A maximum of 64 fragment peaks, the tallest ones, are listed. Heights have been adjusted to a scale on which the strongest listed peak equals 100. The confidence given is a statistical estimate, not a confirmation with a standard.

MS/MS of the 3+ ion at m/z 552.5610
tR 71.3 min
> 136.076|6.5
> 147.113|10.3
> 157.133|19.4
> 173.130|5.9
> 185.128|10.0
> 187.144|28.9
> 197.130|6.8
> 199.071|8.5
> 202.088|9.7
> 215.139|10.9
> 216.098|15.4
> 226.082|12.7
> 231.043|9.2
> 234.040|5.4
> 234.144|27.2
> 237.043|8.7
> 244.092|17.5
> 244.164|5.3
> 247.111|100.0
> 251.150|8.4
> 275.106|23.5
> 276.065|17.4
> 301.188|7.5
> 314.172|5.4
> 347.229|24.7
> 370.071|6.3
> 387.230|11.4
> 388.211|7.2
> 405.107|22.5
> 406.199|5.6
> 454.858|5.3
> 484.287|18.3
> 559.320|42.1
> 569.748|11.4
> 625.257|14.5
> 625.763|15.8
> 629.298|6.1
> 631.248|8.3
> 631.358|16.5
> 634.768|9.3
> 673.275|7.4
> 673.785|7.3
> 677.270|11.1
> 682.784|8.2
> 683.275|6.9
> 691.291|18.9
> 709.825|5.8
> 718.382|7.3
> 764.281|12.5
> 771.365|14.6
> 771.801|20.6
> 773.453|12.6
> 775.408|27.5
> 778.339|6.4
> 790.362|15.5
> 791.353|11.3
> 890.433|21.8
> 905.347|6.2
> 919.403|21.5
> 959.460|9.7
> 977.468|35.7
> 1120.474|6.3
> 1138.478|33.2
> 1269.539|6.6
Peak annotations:
147.113  y1
234.144  y2
347.229  y3
484.287  y4
631.358  y5
718.382  y6
775.408  y7
388.211  y7^2
890.433  y8
977.468  y9
1138.478  y10
569.748  y10^2
691.291  y12^2
771.801  y13^2
275.106  b2
959.460  y9-H2O
1120.474  y10-H2O
625.257  y11-H2O^2
625.763  y11-NH3^2
682.784  y12-NH3^2
247.111  a2
216.098  internal NE-CO
226.082  internal NE-H2O
244.092  internal NE
251.150  internal HL
276.065  internal C(+58.01)N
405.107  internal C(+58.01)NE
First choice: LC(+58.01)NEC(+58.01)SDGSFHLSK (0.99)
Molecular formula: C67H102N18O27S2
Theoretical neutral mass: 1654.6603 Da
Mass error: +0.5 ppm
Explained intensity: 59%
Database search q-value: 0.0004
Taxon: Mus musculus
Residues the ladder does not order: N3-E4

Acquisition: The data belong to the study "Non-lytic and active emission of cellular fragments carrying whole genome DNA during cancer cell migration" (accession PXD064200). The sample comes from Mus musculus. The proteins were cleaved with trypsin. Instrument: Orbitrap Fusion.